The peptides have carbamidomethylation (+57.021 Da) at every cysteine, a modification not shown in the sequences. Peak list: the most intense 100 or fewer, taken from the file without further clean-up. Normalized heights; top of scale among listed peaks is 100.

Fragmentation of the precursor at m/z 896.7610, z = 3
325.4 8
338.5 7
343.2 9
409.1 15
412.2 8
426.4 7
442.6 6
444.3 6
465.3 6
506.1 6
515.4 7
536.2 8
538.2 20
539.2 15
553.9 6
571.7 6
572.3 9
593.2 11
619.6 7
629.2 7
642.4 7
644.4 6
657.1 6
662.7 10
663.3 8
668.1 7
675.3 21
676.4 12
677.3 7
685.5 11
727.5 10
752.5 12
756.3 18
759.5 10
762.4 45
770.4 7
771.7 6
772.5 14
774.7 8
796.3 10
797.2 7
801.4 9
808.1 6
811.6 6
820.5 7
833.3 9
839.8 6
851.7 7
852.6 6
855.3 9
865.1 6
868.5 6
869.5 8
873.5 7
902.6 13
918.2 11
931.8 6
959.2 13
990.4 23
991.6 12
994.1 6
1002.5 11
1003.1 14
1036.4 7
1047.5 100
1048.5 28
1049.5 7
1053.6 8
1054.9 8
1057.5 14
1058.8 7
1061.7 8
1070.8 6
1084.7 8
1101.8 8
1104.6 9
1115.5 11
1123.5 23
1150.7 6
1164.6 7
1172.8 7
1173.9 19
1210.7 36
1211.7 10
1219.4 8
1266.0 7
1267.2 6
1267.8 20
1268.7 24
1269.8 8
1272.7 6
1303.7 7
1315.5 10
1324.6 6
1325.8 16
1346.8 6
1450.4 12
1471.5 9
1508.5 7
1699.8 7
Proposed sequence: KDVTGALSNPSFFNYGVESHEAYR
Probability correct: 99%
Modifications: none
Elemental formula: C120H174N32O39
Calculated mass: 2687.2616 Da
Precursor error: -0.2 ppm
Bonds covered: 15 of 23
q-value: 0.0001
Assigned peaks: 1047.5 y9; 762.4 y6; 1210.7 y10; 1048.5 y9 13C; 990.4 y8; 675.3 y5; 538.2 y4; 1173.9 y21++; 409.1 y3; 772.5 b8; 959.2 y16++; 685.5 b7; 1002.5 y17++; 727.5 y12-H2O++; 1211.7 y10 13C; 572.3 b6; 343.2 b3; 1471.5 y12; 1053.6 b11-NH3; 536.2 b11++; 869.5 b9-NH3; 1324.6 y11; 444.3 b4; 868.5 b9-H2O

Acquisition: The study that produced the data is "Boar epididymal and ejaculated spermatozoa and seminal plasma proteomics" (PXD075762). Sample source (organism): Sus scrofa domesticus. SDS protein extraction, SDS-PAGE (4-20%) cut into 20 bands, in-gel digestion, C18 zip-tip cleanup; nanoLC (PepMap C18 50 cm, 90 min gradient) on LTQ Orbitrap Velos, positive DDA top-20 CID. The sample: strain: Pietrain; material: epididymal spermatozoa; health: mature fertile; fraction: gel band 14; extract: SDS extraction, SDS-PAGE in-gel tryptic digest. For digestion, trypsin was used. MS2 spectra: CID, acquired on LTQ Orbitrap Velos. Expect fragment mass errors of up to 0.5 m/z.